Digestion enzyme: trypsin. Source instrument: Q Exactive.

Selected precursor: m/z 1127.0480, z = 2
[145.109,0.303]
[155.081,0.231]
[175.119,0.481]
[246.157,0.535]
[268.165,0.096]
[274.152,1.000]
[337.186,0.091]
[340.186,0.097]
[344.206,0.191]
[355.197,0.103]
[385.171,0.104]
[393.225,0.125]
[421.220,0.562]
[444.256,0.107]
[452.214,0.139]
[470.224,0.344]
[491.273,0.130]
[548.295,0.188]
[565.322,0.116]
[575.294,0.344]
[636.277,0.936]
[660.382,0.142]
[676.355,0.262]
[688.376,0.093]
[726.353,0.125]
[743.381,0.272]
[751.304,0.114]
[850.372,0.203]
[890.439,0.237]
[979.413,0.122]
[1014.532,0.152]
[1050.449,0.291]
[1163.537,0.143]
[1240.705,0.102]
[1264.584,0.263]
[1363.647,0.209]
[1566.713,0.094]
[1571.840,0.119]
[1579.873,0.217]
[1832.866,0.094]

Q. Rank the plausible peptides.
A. [+144.1021]-EFPGLSDVTIAEVDC[+57.0215]TAER (confident, 99%)

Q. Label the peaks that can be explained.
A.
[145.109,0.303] [tag ion]
[155.081,0.231] [int PG]
[175.119,0.481] [y1]
[246.157,0.535] [a1]
[268.165,0.096] [int PGL]
[274.152,1.000] [b1]
[337.186,0.091] [none]
[340.186,0.097] [none]
[344.206,0.191] [none]
[355.197,0.103] [int PGLS]
[385.171,0.104] [none]
[393.225,0.125] [a2]
[421.220,0.562] [b2]
[444.256,0.107] [none]
[452.214,0.139] [none]
[470.224,0.344] [int PGLSD]
[491.273,0.130] [none]
[548.295,0.188] [none]
[565.322,0.116] [none]
[575.294,0.344] [b4]
[636.277,0.936] [y5]
[660.382,0.142] [a5]
[676.355,0.262] [none]
[688.376,0.093] [b5]
[726.353,0.125] [none]
[743.381,0.272] [none]
[751.304,0.114] [y6]
[850.372,0.203] [y7]
[890.439,0.237] [b7]
[979.413,0.122] [y8]
[1014.532,0.152] [none]
[1050.449,0.291] [y9]
[1163.537,0.143] [y10]
[1240.705,0.102] [none]
[1264.584,0.263] [y11]
[1363.647,0.209] [y12]
[1566.713,0.094] [none]
[1571.840,0.119] [none]
[1579.873,0.217] [none]
[1832.866,0.094] [y17]

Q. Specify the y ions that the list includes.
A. y1, y5, y6, y7, y8, y9, y10, y11, y12 and y17.

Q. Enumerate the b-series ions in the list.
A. b1, b2, b4, b5 and b7.